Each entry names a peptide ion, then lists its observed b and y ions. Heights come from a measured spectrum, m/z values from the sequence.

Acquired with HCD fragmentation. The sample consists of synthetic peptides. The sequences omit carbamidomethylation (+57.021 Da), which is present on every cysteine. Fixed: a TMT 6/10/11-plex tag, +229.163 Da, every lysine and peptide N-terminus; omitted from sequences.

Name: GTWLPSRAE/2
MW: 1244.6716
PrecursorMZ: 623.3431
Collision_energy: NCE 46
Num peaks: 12
148.06 9 y1
219.10 9 y2
287.19 22 b1
375.20 6 y3
388.24 76 b2
462.23 4 y4
559.28 31 y5
574.32 100 b3
672.37 11 y6
687.40 42 b4
858.45 7 y7
959.49 10 y8

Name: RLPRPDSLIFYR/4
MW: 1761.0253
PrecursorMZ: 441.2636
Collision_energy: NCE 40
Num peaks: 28
175.12 47 y1
193.64 17 b1^2+
243.13 1 y3^2+
250.18 2 b2^2+
251.51 3 b4^3+
283.86 2 b5^3+
322.20 100 b6^3+
338.18 26 y2
351.21 13 b7^3+
376.76 5 b4^2+
386.27 5 b1
388.91 3 b8^3+
425.28 7 b5^2+
482.80 51 b6^2+
485.25 64 y3
499.36 1 b2
526.31 17 b7^2+
582.86 11 b8^2+
596.41 2 b3
598.33 22 y4
632.35 3 y10^2+
639.40 3 b9^2+
688.89 2 y11^2+
711.42 3 y5
798.45 11 y6
913.48 1 y7
964.59 1 b6
1010.53 3 y8

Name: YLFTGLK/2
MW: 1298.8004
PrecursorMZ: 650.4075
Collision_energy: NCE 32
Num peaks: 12
376.28 52 y1
393.23 100 b1
489.36 8 y2
506.32 76 b2
546.38 51 y3
647.43 73 y4
653.39 51 b3
754.43 28 b4
794.50 73 y5
811.46 14 b5
907.58 63 y6
924.54 19 b6

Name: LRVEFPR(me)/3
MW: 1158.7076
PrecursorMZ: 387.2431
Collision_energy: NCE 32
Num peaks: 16
143.60 7 y2^2+
189.13 61 y1
217.13 7 y3^2+
250.18 45 b2^2+
286.19 100 y2
299.72 4 b3^2+
331.19 5 y5^2+
343.25 35 b1
364.24 80 b4^2+
409.24 7 y6^2+
433.26 89 y3
437.77 51 b5^2+
486.30 4 b6^2+
562.30 63 y4
661.37 31 y5
727.47 4 b4

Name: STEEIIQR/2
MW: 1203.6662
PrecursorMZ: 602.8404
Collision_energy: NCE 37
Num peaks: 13
175.12 83 y1
303.18 11 y2
317.20 8 b1
416.26 7 y3
529.35 16 y4
547.29 19 b3
658.39 9 y5
676.34 100 b4
787.43 7 y6
789.42 79 b5
888.48 19 y7
902.50 28 b6
1030.56 27 b7

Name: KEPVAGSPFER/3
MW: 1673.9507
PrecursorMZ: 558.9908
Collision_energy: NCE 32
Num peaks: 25
175.12 52 y1
274.64 2 y4^2+
294.22 10 b1^2+
304.16 1 y2
358.74 100 b2^2+
407.27 12 b3^2+
456.80 30 b4^2+
480.25 2 y9^2+
492.32 17 b5^2+
520.83 13 b6^2+
548.28 8 y4
564.34 46 b7^2+
587.43 3 b1
612.87 2 b8^2+
635.31 3 y5
686.41 23 b9^2+
692.34 14 y6
716.47 6 b2
750.93 34 b10^2+
763.37 25 y7
862.44 4 y8
912.59 1 b4
959.49 40 y9
1088.54 4 y10
1127.68 4 b7

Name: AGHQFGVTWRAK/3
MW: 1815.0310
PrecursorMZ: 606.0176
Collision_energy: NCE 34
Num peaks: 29
120.08 25 F immonium
248.15 16 b3^2+
301.21 36 b1
302.21 5 y3^2+
312.18 84 b4^2+
358.23 57 b2
376.28 98 y1
385.71 23 b5^2+
395.25 9 y4^2+
414.22 75 b6^2+
447.31 91 y2
463.76 14 b7^2+
495.29 100 b3
514.28 7 b8^2+
523.82 7 y7^2+
597.35 18 y8^2+
623.35 45 b4
661.38 30 y9^2+
685.37 9 b10^2+
729.91 39 y10^2+
758.42 34 y11^2+
770.41 18 b5
827.44 30 b6
890.54 20 y5
926.50 18 b7
1027.55 9 b8
1046.63 30 y7
1193.70 48 y8
1321.76 25 y9

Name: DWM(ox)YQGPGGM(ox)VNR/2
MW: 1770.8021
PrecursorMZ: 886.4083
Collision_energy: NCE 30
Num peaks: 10
175.12 27 y1
289.16 9 y2
345.20 100 b1
388.23 9 y3
531.28 36 b2
678.31 18 b3
803.38 18 y8
841.38 9 b4
969.43 18 b5
1026.46 9 b6

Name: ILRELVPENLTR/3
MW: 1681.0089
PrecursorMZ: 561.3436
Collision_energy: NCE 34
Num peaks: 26
175.12 64 y1
276.17 5 y2
306.72 36 b3^2+
343.25 10 b1
365.20 57 y6^2+
371.24 27 b4^2+
389.25 4 y3
414.73 2 y7^2+
427.79 23 b5^2+
456.34 7 b2
477.32 61 b6^2+
503.29 36 y4
525.85 6 b7^2+
590.37 52 b8^2+
613.85 3 y10^2+
632.34 10 y5
647.39 72 b9^2+
670.39 9 y11^2+
703.93 40 b10^2+
729.39 100 y6
754.46 27 b11^2+
828.46 10 y7
854.57 3 b5
941.54 9 y8
953.63 8 b6
1070.58 7 y9

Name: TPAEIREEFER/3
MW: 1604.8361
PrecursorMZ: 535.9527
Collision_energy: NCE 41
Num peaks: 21
175.12 77 y1
226.12 4 y3^2+
304.16 5 y2
331.22 57 b1
433.21 5 y6^2+
449.27 9 b6^2+
451.23 22 y3
489.75 100 y7^2+
499.31 36 b3
513.79 4 b7^2+
554.28 1 y8^2+
578.31 29 b8^2+
580.27 18 y4
589.79 3 y9^2+
628.35 65 b4
638.32 42 y10^2+
651.85 8 b9^2+
709.32 33 y5
716.37 13 b10^2+
741.43 5 b5
1275.63 2 y10

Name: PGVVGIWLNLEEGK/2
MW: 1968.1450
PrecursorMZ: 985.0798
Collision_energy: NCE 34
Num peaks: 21
376.28 48 y1
384.24 27 b2
433.30 67 y2
483.31 100 b3
562.34 38 y3
582.38 74 b4
639.40 47 b5
691.38 24 y4
752.49 63 b6
804.47 13 y5
918.51 35 y6
938.57 23 b7
1031.59 23 y7
1051.65 19 b8
1165.69 10 b9
1217.67 31 y8
1278.78 3 b10
1330.76 5 y9
1387.78 24 y10
1407.82 7 b11
1486.85 13 y11